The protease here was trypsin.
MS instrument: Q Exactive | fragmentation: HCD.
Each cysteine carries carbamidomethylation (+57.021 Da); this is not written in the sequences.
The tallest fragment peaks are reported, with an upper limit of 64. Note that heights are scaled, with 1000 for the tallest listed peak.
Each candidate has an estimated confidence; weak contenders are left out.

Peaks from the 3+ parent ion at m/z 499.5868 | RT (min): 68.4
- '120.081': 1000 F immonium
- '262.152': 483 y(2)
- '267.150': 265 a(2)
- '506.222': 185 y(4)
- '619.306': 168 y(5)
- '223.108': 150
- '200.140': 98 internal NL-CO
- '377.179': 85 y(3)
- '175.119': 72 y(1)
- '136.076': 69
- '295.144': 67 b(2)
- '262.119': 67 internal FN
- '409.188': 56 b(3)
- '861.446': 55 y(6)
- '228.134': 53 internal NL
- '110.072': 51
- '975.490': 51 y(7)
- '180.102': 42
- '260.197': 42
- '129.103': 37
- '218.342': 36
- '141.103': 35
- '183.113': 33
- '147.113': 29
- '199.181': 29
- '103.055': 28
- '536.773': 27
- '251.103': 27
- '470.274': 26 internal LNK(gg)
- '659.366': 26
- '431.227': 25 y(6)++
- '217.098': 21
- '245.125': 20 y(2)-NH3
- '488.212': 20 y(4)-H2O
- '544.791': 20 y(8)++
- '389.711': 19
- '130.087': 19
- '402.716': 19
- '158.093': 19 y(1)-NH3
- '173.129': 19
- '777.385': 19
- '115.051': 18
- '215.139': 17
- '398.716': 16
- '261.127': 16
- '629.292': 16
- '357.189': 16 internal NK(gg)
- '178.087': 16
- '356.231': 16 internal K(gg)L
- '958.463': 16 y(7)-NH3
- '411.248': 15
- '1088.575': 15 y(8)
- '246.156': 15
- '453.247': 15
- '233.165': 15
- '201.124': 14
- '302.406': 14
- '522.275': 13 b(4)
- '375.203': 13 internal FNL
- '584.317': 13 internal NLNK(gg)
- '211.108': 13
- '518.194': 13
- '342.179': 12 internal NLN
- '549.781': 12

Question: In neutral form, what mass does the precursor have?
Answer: The expression (m/z − 1.00728) × 3 evaluates to 1495.739 Da.

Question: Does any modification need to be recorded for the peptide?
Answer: Yes: a diglycine remnant of ubiquitin on K6.

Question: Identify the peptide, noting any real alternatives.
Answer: FFNLNK(gg)LEDSR (99%)

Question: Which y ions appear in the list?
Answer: y1, y2, y3, y4, y5, y6, y7 and y8.

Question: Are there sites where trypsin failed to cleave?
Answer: Zero missed sites.

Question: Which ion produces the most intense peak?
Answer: It is F immonium at m/z 120.081: the immonium ion of phenylalanine.

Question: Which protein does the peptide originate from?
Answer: Cytoplasmic aconitate hydratase (ACO1, P21399), residues 21 to 31.